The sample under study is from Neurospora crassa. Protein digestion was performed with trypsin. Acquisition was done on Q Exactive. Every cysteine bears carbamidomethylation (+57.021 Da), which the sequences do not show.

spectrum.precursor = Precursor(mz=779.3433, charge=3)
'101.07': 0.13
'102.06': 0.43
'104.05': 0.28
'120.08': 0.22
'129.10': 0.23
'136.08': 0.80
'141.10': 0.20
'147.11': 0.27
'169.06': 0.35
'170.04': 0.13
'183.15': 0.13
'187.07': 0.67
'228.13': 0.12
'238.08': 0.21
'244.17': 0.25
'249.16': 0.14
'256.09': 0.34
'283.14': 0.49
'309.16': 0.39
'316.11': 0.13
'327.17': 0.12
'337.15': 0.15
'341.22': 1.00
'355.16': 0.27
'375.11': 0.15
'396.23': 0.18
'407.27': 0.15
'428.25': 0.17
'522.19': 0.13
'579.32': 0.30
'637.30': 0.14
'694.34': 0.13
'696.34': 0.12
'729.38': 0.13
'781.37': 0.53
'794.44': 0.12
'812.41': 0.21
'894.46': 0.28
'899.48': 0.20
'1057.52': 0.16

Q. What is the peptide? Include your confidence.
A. EGS(+79.97)VPANINGEMYISDGDFIK (prob. 98%)

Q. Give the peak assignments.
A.
102.06 a1
104.05 immonium M
120.08 immonium F
129.10 y1-H2O
136.08 immonium Y
147.11 y1
169.06 b2-H2O
187.07 b2
228.13 internal-NI
256.09 b3-H3PO4
283.14 internal-PAN
355.16 b4-H3PO4
375.11 internal-SDGD
396.23 internal-PANI
407.27 y3
579.32 y5
637.30 b7-H3PO4
694.34 y6
781.37 y7
894.46 y8
1057.52 y9

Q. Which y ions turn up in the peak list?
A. y1, y3, y5, y6, y7, y8 and y9.

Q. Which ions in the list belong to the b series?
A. b2.

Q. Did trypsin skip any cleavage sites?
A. None were missed.

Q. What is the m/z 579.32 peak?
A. That's y5 at m/z 579.32, in other words the last 5 residues (GDFIK), charge 1+.